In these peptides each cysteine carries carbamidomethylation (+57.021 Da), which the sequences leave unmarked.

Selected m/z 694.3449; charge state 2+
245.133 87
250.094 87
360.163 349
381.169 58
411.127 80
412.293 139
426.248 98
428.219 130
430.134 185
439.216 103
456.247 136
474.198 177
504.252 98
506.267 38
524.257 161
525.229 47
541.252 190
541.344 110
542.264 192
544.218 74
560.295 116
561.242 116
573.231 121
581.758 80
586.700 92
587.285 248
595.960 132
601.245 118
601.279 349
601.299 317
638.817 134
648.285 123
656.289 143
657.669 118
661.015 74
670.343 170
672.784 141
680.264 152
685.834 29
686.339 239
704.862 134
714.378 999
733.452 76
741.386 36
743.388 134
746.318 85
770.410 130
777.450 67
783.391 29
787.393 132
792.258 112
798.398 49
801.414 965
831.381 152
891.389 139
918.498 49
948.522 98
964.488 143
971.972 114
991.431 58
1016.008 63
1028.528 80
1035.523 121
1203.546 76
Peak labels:
y5: 601.30
y6 +L: 714.38
y7 +S: 801.41
y9 +NL: 1028.53
b2 +LM: 245.13
b3 +D: 360.16
b4 +N: 474.20
b5 +L: 587.29
b7 +SL: 787.39
y7-H2O: 783.39
y9-NH3²⁺: 506.27
prec-NH3²⁺: 685.83
Best candidate: LMDNLSLPAEER
Match confidence: 99%
Modified residues: none; Error: -4.4 ppm; Bond coverage: 6 of 11; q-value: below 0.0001; Precursor neutral mass: 1386.675 Da; Order not fixed by the main ion series: L1-M2, P8-R12

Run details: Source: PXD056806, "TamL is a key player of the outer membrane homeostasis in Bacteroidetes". Taxon: Flavobacterium johnsoniae. Protein digestion was performed with trypsin. Instrument | timsTOF Pro.